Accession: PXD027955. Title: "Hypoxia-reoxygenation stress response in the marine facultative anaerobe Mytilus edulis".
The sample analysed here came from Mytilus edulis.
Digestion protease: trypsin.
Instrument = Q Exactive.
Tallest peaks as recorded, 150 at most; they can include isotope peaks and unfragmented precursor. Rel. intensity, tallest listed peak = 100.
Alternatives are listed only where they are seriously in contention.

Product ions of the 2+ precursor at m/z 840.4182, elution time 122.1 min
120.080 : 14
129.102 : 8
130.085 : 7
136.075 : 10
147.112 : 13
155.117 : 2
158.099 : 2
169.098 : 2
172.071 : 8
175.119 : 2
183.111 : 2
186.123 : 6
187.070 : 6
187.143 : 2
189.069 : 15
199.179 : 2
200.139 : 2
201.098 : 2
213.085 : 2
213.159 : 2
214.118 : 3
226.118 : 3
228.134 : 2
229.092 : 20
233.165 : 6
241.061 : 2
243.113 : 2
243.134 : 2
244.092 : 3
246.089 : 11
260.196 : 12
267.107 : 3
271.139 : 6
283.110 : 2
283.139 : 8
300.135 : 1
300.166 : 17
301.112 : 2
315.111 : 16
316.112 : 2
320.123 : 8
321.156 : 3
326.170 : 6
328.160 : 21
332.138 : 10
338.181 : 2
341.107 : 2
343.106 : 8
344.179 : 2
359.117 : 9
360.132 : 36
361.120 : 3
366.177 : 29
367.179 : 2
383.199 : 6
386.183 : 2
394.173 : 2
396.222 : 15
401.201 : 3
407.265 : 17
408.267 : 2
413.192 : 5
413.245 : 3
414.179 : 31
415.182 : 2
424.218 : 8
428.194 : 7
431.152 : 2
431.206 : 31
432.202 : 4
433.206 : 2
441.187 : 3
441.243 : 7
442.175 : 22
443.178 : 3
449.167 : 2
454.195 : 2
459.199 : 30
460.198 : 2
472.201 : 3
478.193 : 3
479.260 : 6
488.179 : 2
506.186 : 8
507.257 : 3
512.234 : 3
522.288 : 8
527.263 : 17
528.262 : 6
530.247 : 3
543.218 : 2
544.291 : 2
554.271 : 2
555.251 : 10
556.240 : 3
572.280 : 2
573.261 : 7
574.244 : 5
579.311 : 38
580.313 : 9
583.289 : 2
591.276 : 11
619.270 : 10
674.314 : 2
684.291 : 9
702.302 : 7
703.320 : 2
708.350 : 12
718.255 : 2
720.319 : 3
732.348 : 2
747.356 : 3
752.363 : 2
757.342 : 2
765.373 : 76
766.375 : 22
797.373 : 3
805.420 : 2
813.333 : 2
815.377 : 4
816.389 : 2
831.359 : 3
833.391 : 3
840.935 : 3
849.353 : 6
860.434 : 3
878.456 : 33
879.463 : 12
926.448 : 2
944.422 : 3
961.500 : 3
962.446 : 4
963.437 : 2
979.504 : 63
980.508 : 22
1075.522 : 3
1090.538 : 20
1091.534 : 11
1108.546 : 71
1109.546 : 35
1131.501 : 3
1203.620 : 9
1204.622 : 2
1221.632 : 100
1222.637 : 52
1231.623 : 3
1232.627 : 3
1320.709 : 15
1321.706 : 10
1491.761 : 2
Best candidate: MGGNVLETLGEGDFIK
Probability correct: 0.99
PTMs: none | Calculated mass: 1678.8236 Da | Precursor error: -1.1 ppm | Bond coverage: 14 of 15 | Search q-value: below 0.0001
Interpreted peaks: 120.080 imm(F), 129.102 y1-H2O, 130.085 y1-NH3, 147.112 y1, 172.071 internal-GN, 186.123 internal-NV-CO, 187.070 internal-GE, 189.069 b2, 213.159 internal-VL, 214.118 internal-NV, 229.092 internal-GGN, 243.134 internal-LE, 244.092 internal-GEG, 246.089 b3, 260.196 y2, 271.139 internal-GNV, 320.123 internal-GDF, 326.170 internal-LET-H2O, 328.160 internal-GGNV, 332.138 a4, 343.106 b4-NH3, 344.179 internal-LET, 359.117 internal-GEGD, 360.132 b4, 401.201 internal-ETLG, 407.265 y3, 408.267 y3 isotope, 431.206 a5, 433.206 internal-GDFI, 441.187 b5-H2O, 442.175 b5-NH3, 443.178 b5-NH3 isotope, 449.167 internal-EGDF, 459.199 b5, 460.198 b5 isotope, 522.288 y4, 544.291 a6, 554.271 b6-H2O, 555.251 b6-NH3, 572.280 b6, 579.311 y5, 580.313 y5 isotope, 708.350 y6, 747.356 y7-H2O, 765.373 y7, 766.375 y7 isotope, 878.456 y8, 879.463 y8 isotope, 961.500 y9-H2O, 979.504 y9, 980.508 y9 isotope, 1090.538 y10-H2O, 1091.534 y10-H2O isotope, 1108.546 y10, 1109.546 y10 isotope, 1203.620 y11-H2O, 1204.622 y11-H2O isotope, 1221.632 y11, 1222.637 y11 isotope, 1320.709 y12, 1321.706 y12 isotope, 1491.761 y14